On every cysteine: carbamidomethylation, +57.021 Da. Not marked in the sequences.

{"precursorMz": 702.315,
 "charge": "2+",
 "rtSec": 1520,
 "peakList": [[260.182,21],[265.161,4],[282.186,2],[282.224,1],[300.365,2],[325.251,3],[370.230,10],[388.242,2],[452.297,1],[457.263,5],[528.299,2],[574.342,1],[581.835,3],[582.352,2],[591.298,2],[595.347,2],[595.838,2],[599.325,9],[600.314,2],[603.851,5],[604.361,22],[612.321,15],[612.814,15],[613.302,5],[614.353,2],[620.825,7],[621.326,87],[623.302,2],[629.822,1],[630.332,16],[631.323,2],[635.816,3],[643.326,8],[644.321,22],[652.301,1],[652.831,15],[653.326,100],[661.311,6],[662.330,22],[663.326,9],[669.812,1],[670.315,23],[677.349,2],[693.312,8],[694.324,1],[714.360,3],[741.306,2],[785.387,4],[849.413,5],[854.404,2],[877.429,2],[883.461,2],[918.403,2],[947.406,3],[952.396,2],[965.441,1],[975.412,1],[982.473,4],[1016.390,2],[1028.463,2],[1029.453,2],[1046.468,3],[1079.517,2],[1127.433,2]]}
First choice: R(+6)PQS(ph)ADAYM(ox)TR(+6) (prob. 99%)
Modified residues: a heavy SILAC label on R1, phosphorylation on S4, oxidation on M9 and a heavy SILAC label on R11
Monoisotopic mass: 1402.6103 Da
Bonds covered: 5 of 10
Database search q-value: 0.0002
From protein: WD repeat-containing protein 47 (WDR47, O94967)
Organism: Homo sapiens
Observed mass: 1402.615 Da
Order taken from the database: R1-P2, S4-D6, A7-Y8, T10-R11
Peak assignments:
y2 282.186
y5 663.326
y8 1016.390
b2 260.182
b3 388.242
b6 741.306
b8 975.412
y2-NH3 265.161
y5-CH4SO 599.325
y7-CH4SO 785.387
y8-CH4SO 952.396
y9-H3PO4 1046.468
b3-H2O 370.230
b4-H3PO4 457.263
b5-H3PO4 528.299
b6-H3PO4 643.326
b7-H3PO4 714.360
b8-H3PO4 877.429
a8 947.406
prec-H3PO4(2+) 653.326
prec-CH4SO(2+) 670.315
prec-H2O(2+) 693.312

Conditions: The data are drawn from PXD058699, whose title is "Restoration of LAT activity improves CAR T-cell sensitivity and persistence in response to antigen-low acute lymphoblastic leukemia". The biological source of the sample is Homo sapiens. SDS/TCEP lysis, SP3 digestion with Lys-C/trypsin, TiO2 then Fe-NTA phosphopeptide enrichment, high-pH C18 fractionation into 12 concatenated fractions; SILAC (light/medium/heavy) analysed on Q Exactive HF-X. Experimental condition: strain: Jurkat (CD22BBz CAR clone) co-incubated with NALM6; material: cells; time: 15 min co-incubation; extract: phosphopeptides (TiO2 and Fe-NTA enrichment); fraction: high pH fraction 11. Proteolytic enzyme: trypsin. For these measurements the instrument was Q Exactive HF-X and fragmentation was done by HCD.